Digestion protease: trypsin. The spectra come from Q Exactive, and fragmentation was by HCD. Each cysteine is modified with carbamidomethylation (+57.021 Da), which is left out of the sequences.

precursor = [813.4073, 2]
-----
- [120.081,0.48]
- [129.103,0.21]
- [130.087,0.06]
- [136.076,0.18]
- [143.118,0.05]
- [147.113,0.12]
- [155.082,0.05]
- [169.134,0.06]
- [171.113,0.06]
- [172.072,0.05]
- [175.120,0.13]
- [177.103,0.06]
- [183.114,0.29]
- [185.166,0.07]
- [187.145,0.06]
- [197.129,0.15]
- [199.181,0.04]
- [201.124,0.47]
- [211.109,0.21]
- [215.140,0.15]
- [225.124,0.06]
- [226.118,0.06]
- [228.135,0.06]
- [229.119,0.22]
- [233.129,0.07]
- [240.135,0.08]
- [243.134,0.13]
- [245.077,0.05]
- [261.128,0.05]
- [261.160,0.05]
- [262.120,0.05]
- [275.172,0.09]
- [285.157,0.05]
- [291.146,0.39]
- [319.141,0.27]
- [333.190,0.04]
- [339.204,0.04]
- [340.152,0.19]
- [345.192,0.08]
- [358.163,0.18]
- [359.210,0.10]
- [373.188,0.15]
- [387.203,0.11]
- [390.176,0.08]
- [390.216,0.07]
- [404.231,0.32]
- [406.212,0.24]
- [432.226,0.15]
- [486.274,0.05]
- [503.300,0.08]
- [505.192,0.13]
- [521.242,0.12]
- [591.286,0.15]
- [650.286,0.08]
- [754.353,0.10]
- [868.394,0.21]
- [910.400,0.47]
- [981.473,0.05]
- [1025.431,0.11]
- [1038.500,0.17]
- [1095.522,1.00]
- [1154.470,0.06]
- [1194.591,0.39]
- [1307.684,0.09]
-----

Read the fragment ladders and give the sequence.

The precursor ion (m/z 813.4073, charge 2+) has a neutral mass of 1624.800 Da.

y ladder from the C-terminus, baseline water + proton = 19.018:
y1 175.120: +156.102 = R
y(n) 591.286: +416.166 = an unread stretch
y(n) 754.353: +163.067 = Y
y(n) 868.394: +114.041 = N
y(n) 981.473: +113.079 = L/I
y(n) 1038.500: +57.027 = G
y(n) 1095.522: +57.022 = G
y(n) 1194.591: +99.069 = V
y(n) 1307.684: +113.093 = L/I
Final y -> MH+: 318.12 = an unread stretch

The b ladder begins at 1.007 (a proton) and is read from the N-terminus:
b(n) 172.072: +171.065 = possibly G + N
b(n) 319.141: +147.069 = F
b(n) 432.226: +113.085 = L/I

Putting the steps together: (171.065 Da)FLVGGLNY(416.166 Da)R. This is not a full sequence. Leu and Ile weigh the same, so both are written L.

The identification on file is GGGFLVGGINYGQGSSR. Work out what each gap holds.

GGG weighs 171.064, for the gap of 171.065.
GQGSS weighs 416.166, for the gap of 416.166.
Peptide mass: 1624.796 Da (calculated).

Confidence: confident
Fragment annotation:
175.12	y1
591.29	y6
754.35	y7
868.39	y8
981.47	y9
1038.50	y10
1095.52	y11
1194.59	y12
1307.68	y13
172.07	b3
319.14	b4
432.23	b5
291.15	a4
404.23	a5
228.14	internal GGI
262.12	internal GGF
285.16	internal GIN
120.08	imm(F)
136.08	imm(Y)
Likely also present: EVELEDPYEDMGAK (2+), giving y1 147.11, b2 229.12, y3 275.17, b3 358.16, y4 406.21, y5 521.24, y6 650.29, y8 910.40, y9 1025.43, y10 1154.47